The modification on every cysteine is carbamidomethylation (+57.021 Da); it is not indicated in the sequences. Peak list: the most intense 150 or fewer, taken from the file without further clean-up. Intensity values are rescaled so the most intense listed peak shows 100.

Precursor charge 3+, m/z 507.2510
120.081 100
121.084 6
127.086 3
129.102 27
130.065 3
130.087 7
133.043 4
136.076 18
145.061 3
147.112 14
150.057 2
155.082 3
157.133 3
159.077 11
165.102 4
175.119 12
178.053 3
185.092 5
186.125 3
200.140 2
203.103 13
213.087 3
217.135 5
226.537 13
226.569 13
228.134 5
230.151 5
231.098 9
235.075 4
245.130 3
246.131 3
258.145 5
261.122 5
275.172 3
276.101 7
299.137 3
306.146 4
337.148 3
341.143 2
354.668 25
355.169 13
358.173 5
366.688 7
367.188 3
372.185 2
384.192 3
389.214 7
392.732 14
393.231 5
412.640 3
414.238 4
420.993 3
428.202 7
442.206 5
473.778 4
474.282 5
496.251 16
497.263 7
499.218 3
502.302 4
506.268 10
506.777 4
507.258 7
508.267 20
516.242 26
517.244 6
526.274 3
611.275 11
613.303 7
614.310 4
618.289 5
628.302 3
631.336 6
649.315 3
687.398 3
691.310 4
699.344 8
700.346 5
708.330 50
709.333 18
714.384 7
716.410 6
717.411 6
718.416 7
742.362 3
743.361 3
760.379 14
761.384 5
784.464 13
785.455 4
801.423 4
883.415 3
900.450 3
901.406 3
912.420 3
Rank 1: SGKENPFEEINQK - confident
Formula: C65H102N18O24
Theoretical neutral mass: 1518.7314 Da
Share of listed intensity explained: 40%
Bond coverage: 9 of 12
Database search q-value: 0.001
Protein's organism: Fervidobacterium pennivorans
Measured neutral mass: 1518.731 Da
Peak annotations: 147.112 = y1, 275.172 = y2, 389.214 = y3, 502.302 = y4, 631.336 = y5, 760.379 = y6, 145.061 = b2, 516.242 = b5, 613.303 = b6, 129.102 = y1-18, 130.087 = y1-17, 258.145 = y2-17, 372.185 = y3-17, 708.330 = y12-17(2+), 384.192 = b4-18, 499.218 = b5-17, 742.362 = b7-18, 120.081 = imm(F), 121.084 = imm(F) M+1, 517.244 = b5 M+1, 614.310 = b6 M+1, 743.361 = b7-18 M+1, 761.384 = y6 M+1

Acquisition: Species sampled: Fervidobacterium pennivorans DSM 9078. Sample conditions: strain: DSM 9078; genome: CP003260. Enzyme: trypsin. Instrument for these spectra: Orbitrap Exploris 480.